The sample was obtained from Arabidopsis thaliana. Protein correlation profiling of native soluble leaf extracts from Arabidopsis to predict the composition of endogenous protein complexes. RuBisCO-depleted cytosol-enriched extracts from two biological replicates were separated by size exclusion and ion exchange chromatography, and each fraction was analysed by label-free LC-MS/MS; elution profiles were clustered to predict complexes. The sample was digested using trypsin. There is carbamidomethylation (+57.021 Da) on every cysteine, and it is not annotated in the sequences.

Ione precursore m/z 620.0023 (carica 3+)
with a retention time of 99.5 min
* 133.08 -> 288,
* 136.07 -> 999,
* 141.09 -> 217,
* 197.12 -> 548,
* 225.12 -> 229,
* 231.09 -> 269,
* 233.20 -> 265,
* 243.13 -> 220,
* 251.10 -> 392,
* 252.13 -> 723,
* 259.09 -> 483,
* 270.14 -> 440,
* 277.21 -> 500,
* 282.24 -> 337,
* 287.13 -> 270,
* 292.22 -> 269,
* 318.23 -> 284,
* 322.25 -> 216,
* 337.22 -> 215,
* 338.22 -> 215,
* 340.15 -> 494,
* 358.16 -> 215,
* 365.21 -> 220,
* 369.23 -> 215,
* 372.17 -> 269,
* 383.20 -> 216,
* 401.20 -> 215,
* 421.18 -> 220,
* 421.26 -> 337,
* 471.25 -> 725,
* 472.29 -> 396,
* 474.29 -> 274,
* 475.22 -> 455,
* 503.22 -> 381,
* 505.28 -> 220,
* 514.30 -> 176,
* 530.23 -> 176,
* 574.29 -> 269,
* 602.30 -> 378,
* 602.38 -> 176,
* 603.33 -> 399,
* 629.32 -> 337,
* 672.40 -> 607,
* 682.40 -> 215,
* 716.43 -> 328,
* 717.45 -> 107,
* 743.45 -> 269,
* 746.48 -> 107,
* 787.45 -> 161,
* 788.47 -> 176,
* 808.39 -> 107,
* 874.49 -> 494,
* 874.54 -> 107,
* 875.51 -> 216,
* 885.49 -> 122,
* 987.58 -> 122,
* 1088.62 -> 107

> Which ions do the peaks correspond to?
474.29 y4; 603.33 y5; 716.43 y6; 787.45 y7; 874.49 y8; 987.58 y9; 1088.62 y10; 225.12 b2; 340.15 b3; 503.22 b4; 475.22 a4

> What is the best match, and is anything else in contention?
[Gln->pyro-Glu]-QLDYVPATISALEEVVK (prob. 0.99)

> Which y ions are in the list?
y4, y5, y6, y7, y8, y9 and y10.

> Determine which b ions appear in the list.
b2, b3 and b4.

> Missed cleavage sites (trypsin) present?
Count: 0.